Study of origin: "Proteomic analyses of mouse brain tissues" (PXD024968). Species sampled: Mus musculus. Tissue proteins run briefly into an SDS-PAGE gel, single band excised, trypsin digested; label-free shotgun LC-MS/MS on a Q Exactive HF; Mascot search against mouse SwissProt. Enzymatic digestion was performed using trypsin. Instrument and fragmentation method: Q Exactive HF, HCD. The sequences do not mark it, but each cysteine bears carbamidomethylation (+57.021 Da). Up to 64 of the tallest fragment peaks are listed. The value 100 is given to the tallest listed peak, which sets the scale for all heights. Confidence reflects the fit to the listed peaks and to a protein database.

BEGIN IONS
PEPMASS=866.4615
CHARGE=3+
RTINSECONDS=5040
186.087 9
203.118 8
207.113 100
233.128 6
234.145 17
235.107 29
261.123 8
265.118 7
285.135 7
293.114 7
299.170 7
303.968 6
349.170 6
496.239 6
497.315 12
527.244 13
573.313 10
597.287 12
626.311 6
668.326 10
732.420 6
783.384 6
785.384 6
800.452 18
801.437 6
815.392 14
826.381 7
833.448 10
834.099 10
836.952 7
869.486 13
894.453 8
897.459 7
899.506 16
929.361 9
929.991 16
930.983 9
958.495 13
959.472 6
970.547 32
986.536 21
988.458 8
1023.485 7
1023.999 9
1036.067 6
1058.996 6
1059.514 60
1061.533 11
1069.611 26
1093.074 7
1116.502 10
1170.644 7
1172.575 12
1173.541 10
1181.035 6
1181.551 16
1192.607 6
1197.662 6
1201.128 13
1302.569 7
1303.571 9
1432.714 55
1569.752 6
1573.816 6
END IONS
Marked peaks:
b5: 527.244
y5: 573.313
b6: 626.311
y7: 800.452
y16 2+: 836.952
y8: 899.506
y18 2+: 929.991
y9: 970.547
y19 2+: 986.536
y20 2+: 1036.067
y10: 1069.611
y21 2+: 1093.074
y23-NH3 2+: 1192.607
y23 2+: 1201.128
y15: 1573.816
ID: VPSENVLGEVGDGFKVAVNILNNGR
Confidence: 0.99
Formula: C113H185N33O37; Monoisotopic mass: 2596.3609 Da; Error: +0.7 ppm; Explained intensity: 24%
Probably co-isolated: AYEDAAEEFHPYIPFFATFDSK/3 at m/z 865.73, with y2 234.145, b2 235.107, y3 349.170, y4 496.239, y5 597.287, y6 668.326, y7 815.392, y9 1059.514, y12 1432.714